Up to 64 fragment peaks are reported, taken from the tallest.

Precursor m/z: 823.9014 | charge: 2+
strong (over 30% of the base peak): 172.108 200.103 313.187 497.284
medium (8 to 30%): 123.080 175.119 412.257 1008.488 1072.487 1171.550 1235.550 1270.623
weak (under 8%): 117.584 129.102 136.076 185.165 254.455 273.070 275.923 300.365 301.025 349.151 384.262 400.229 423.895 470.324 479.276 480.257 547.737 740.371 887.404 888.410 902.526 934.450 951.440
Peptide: [Carbamidomethyl]-AALVYGQM[Oxidation]NEPPGAR, 75%; or anything else, 25%
Matched peaks: 136.076 Imm-Y, 172.108 a2, 175.119 y1, 200.103 b2, 313.187 b3, 349.151 internal YGQ, 384.262 a4, 400.229 y4, 412.257 b4, 480.257 y5-NH3, 497.284 y5, 740.371 y7, 887.404 y8, 888.410 y8 iso1, 1008.488 y10-CH4SO, 1072.487 y10, 1171.550 y11-CH4SO, 1235.550 y11, 1270.623 y12-CH4SO

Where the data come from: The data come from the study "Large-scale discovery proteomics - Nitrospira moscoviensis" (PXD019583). Origin (species): Nitrospira moscoviensis. Conditions of this sample: strain: M-1; genome: NZ_CP011801.1; material: cells; medium: NOB mineral salts medium with nitrite; setting: membrane bioreactor, steady state; extract: membrane protein fraction (DDM solubilised). Proteins were digested with trypsin. The mass spectrometer was Q Exactive.